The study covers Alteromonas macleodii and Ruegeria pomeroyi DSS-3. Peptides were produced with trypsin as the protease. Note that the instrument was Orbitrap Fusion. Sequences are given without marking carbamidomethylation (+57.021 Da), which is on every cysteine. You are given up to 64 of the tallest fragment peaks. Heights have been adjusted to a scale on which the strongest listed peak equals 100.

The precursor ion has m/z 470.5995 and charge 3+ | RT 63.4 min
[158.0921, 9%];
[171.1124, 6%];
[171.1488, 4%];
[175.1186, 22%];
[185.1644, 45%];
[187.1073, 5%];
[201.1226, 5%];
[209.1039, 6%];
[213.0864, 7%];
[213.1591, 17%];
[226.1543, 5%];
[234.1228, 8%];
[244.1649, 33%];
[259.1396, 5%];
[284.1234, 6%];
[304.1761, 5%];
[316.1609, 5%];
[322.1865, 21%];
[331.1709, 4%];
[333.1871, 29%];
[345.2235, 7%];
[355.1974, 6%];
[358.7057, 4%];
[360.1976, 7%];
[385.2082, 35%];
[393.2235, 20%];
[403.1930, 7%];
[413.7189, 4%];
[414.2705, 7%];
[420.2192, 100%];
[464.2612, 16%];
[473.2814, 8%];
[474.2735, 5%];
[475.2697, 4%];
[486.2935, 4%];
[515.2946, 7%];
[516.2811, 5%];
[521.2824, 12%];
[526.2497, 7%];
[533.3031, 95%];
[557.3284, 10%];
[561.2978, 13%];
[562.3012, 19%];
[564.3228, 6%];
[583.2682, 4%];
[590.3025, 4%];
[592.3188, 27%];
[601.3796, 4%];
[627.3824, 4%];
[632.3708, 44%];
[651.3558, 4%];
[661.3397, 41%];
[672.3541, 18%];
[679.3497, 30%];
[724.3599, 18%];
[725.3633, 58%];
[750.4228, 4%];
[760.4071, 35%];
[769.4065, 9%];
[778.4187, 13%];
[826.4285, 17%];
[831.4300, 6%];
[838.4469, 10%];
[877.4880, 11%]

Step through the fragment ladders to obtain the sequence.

Charge 3+ and m/z 470.5995 put the neutral mass of the precursor at 1408.777 Da.

y series, C-terminal end first, starting from the mass of water plus a proton (19.018):
y1 175.1186: +156.1008 = R
y3 333.1871: +158.0685 = a gap, perhaps A + S, or G + T
y4 420.2192: +87.0321 = S
y5 533.3031: +113.0839 = L/I
y6 632.3708: +99.0677 = V
MH+ - last y ion: 777.41 = an unassigned stretch

b series, read from the N-terminus, starting from a proton (1.007):
b 322.1865: +321.1792 = an unassigned stretch
b 393.2235: +71.0370 = A
b 464.2612: +71.0377 = A
b 521.2824: +57.0212 = G
b 592.3188: +71.0364 = A
b 679.3497: +87.0309 = S
b 778.4187: +99.0690 = V
b 877.4880: +99.0693 = V

The steps fix <gap 321.1792>AAGASVVLS<gap 158.0685>R, where a mass stands for residues that they leave open. I and L are not distinguished.

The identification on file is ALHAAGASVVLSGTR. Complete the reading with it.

321.1792 Da is ALH, whose residues add up to 321.180.
158.0685 Da is GT, whose residues add up to 158.069.
The peptide's calculated mass is 1408.779 Da.

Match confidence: very strong, 99%
Explained peaks:
175.1186: y1
333.1871: y3
420.2192: y4
533.3031: y5
632.3708: y6
322.1865: b3
393.2235: b4
464.2612: b5
521.2824: b6
592.3188: b7
679.3497: b8
778.4187: b9
877.4880: b10
158.0921: y1-NH3
259.1396: y2-NH3
316.1609: y3-NH3
403.1930: y4-NH3
515.2946: y5-H2O
516.2811: y5-NH3
304.1761: b3-H2O
661.3397: b8-H2O
331.1709: b8-H2O 2+
760.4071: b9-H2O
564.3228: a7
651.3558: a8
750.4228: a9
185.1644: int(VL-CO)
187.1073: int(SV)
201.1226: int(LS)
209.1039: int(HA)
213.1591: int(VL)
Another precursor seems to contribute: LGPDALEPK (2+), giving b2 171.1124, y2 244.1649, y4 486.2935, y5 557.3284, y6 672.3541, y7 769.4065, y8 826.4285